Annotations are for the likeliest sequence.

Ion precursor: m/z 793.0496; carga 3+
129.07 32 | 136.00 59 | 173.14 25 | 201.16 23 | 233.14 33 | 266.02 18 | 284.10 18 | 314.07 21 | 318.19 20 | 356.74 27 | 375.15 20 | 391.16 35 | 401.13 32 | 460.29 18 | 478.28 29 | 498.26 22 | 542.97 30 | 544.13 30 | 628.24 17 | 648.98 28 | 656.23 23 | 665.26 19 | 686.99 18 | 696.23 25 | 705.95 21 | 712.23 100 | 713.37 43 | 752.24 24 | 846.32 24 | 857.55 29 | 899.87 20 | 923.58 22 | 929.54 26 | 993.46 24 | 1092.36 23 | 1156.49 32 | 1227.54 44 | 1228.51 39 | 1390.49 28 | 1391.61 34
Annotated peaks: y1-H2O 129.07, imm Y 136.00, b3-H2O 266.02, b3 284.10, y6++ 356.74, y3 391.16, y4-H2O 460.29, y4 478.28, b5-NH3 544.13, b6-H2O 656.23, y12-H2O++ 686.99, y12++ 696.23, y6 712.23, y6 iso1 713.37, y13++ 752.24, a8 846.32, y16-H2O++ 899.87, y11 1227.54, y11 iso1 1228.51, y12 1390.49
Proposed peptide: EGPYNISLLYGDDEVPHSPFK
ID confidence: 0.90
Mods: none
Formula: C109H157N25O35
Monoisotopic mass: 2376.1274 Da
Intensity explained: 57%
Bond coverage: 7 of 20
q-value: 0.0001
Order not shown by the fragments: E1-P3, Y4-L8, G11-V15, P16-H17, P19-K21

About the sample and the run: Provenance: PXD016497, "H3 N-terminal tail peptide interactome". organism=Xenopus laevis. Sample details: material: egg extract; extract: biotinylated H3.3 N-terminal tail peptide pull-down, streptavidin beads. Digestion enzyme: trypsin. Tandem mass spectra were obtained on Orbitrap Fusion by means of HCD fragmentation. Expect fragment mass errors of up to 0.5 m/z.